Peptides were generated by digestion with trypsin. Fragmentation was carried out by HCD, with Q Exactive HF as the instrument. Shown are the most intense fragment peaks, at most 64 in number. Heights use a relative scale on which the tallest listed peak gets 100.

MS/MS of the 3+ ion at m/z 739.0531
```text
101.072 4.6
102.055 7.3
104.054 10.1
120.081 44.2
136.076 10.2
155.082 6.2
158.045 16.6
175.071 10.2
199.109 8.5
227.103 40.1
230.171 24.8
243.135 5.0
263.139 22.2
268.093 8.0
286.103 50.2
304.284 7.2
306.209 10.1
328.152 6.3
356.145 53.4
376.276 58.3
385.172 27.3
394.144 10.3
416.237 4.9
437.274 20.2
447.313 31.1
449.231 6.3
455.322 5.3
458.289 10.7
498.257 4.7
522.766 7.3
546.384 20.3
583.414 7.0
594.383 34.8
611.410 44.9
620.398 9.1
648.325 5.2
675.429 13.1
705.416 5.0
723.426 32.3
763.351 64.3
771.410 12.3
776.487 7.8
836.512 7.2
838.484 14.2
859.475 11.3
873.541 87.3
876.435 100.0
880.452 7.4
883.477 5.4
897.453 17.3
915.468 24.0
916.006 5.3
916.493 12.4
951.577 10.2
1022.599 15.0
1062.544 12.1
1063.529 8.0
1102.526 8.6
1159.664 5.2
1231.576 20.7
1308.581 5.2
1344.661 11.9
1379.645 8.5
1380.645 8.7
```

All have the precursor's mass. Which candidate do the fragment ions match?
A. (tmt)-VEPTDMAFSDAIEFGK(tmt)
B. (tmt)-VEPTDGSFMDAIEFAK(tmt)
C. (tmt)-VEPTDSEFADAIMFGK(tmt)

B, i.e. (tmt)-VEPTDGSFMDAIEFAK(tmt). Totals of matched b and y ions: 3 for A, 11 for B and 3 for C.

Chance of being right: 0.99
Fragment ions: y1+ 376.276, imm F 120.081, y3+ 594.383, y4+ 723.426, y2+ 447.313, intact tag 230.171, b7+ 915.468, b7-H2O+ 897.453, b5+ 771.410, b8+ 1062.544, b2+ 458.289, int. FMD 394.144, imm M 104.054, b11+ iso1 1380.645, b11+ 1379.645, imm E 102.055, y5+ 836.512, int. EPT 328.152, b10+ 1308.581, y4-H2O+ 705.416